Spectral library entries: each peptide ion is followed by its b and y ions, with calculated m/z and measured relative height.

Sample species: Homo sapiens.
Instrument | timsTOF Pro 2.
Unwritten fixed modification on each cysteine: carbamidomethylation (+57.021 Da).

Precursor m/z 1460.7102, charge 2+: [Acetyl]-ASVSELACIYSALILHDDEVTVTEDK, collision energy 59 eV
492.23 63 y4
591.30 96 y5
629.31 31 b6
692.35 11 y6
700.35 74 b7
1035.48 69 y9
1136.53 52 b10
1287.57 100 y11
1294.60 38 b12
1520.77 51 b14

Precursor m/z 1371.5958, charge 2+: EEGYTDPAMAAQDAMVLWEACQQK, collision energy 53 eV
563.26 51 y4
580.22 48 b5
634.30 79 y5
695.25 84 b6
763.34 93 y6
863.34 16 b8
949.42 74 y7
994.38 31 b9
1062.50 100 y8
1065.42 41 b10
1136.46 79 b11
1161.57 35 y9
1292.61 43 y10
1363.65 53 y11
1379.54 20 b13
1450.58 69 b14
1581.62 34 b15
1680.69 21 b16

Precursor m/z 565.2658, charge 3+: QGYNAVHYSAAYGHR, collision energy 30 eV
186.09 5 b2
302.15 58 y5^2
349.15 51 b3
369.20 100 y3
532.26 37 y4
603.30 45 y5
673.32 45 y12^2
674.34 44 y6
754.86 41 y13^2
761.37 48 y7
770.36 38 b7
783.37 64 y14^2
924.43 22 y8
1160.56 24 y10

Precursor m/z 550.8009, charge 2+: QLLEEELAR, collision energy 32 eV
242.15 36 b2
246.16 37 y2
359.24 28 y3
484.28 32 b4
488.28 68 y4
617.33 97 y5
746.37 52 y6
859.45 100 y7
972.54 22 y8

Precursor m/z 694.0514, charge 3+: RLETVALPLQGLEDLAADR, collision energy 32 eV
270.19 62 b2
361.18 62 y3
440.77 75 b8^2
451.73 83 y8^2
544.27 93 y10^2
589.85 36 b11^2
599.35 88 b5
649.34 83 y12^2
660.33 43 y6
670.39 57 b6
768.43 81 b14^2
783.47 69 b7
789.37 100 y7
860.49 7 b16^2
902.46 36 y8
959.48 20 y9
993.61 29 b9
1087.54 32 y10
1178.69 16 b11
1200.62 47 y11
1297.67 63 y12

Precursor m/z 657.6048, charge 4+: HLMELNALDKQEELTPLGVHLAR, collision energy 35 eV
248.65 60 y4^2
251.15 34 b2
326.70 36 y6^2
359.24 38 y3
382.19 37 b3
431.77 83 y8^2
461.74 100 b8^2
496.30 73 y4
511.23 34 b4
595.37 47 y5
647.33 66 b11^2
652.39 98 y6
711.86 79 b12^2
738.36 54 b6
765.47 57 y7
776.38 56 b13^2
809.40 63 b7
832.92 38 b14^2
853.47 54 y15^2
862.53 72 y8
883.44 79 b15^2
922.48 27 b8
931.97 30 b16^2
963.57 47 y9
1002.55 55 y18^2
1017.02 48 b18^2
1037.51 38 b9
1066.56 34 b19^2
1165.60 26 b10
1293.66 28 b11

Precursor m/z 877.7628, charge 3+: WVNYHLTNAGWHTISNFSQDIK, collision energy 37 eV
400.20 80 b3
503.28 51 y4
563.26 41 b4
645.33 56 y11^2
671.82 83 b11^2
700.32 43 b5
740.35 100 b12^2
790.87 84 b13^2
813.40 40 b6
847.42 74 b14^2
851.43 49 y7
859.42 35 y15^2
914.45 72 b7
938.46 59 y8
1035.01 77 y18^2
1051.54 66 y9
1099.53 18 b9
1116.55 84 y19^2
1129.03 87 b19^2
1152.59 69 y10
1156.55 65 b10
1173.57 56 y20^2
1186.55 71 b20^2
1289.65 61 y11

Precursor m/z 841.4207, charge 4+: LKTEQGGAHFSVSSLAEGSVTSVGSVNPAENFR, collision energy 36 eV
242.19 45 b2
367.19 61 y6^2
424.21 62 y7^2
436.23 25 y3
461.74 45 b9^2
472.28 35 b4
545.77 43 y10^2
565.27 31 y4
578.79 61 b11^2
595.30 35 y11^2
628.33 4 b12^2
636.31 46 y5
638.82 44 y12^2
671.84 47 b13^2
714.38 17 b7
715.36 20 b14^2
733.36 52 y6
738.88 34 y14^2
771.90 45 b15^2
785.42 20 b8
807.42 56 b16^2
847.41 54 y7
871.94 52 b17^2
900.45 38 b18^2
943.97 35 b19^2
946.47 28 y8
993.50 38 b20^2
1033.51 15 y9
1044.02 61 b21^2
1054.52 26 y21^2
1069.54 36 b10
1087.54 67 b22^2
1090.53 100 y10
1137.07 56 b23^2
1165.58 31 b24^2
1189.60 23 y11
1209.10 29 b25^2
1258.64 36 b26^2
1276.63 8 y12
1315.66 36 b27^2